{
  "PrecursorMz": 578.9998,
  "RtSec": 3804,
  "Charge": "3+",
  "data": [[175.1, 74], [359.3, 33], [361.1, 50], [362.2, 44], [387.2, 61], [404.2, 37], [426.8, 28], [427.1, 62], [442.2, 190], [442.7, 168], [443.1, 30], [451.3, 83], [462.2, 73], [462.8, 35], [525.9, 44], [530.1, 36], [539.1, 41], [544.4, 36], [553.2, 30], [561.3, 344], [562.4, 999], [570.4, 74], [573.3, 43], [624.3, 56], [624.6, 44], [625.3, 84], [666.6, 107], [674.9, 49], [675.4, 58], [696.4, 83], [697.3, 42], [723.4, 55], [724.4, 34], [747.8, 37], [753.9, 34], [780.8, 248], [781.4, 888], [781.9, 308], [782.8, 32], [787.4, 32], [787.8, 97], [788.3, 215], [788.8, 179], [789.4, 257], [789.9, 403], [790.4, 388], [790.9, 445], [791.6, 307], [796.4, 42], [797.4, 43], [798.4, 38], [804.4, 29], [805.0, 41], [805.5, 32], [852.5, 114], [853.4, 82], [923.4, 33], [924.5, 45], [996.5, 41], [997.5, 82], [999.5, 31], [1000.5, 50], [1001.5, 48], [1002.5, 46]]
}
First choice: [+304.2071]-VGYVEAVAVRPDR 90%
Mods: a TMTpro tag on the N-terminus | Elemental formula: C71[13C]7H128N20[15N]2O22 | Precursor error: +1.5 ppm | Bond coverage: 5 of 12 | Organism: Streptomyces formicae | Order not fixed by the main ion series: G2-E5, V7-R10, P11-D12
Peak annotations: 175.1 -> y1+; 387.2 -> y3+; 404.2 -> b1+; 442.2 -> y8++; 462.2 -> b6++; 625.3 -> y5-NH3+; 666.6 -> y12++ or b10-NH3++; 674.9 -> b10++; 696.4 -> y6-NH3+; 697.3 -> y6-NH3+ isotope; 781.4 -> b12++; 852.5 -> b5+; 923.4 -> b6+

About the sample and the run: The sample was sourced from Streptomyces formicae. Enzymatic digestion was performed using trypsin. The mass spectrometer used was Orbitrap Eclipse, with CID as the fragmentation method. Fragments were measured at unit resolution, so match them within 0.5 m/z.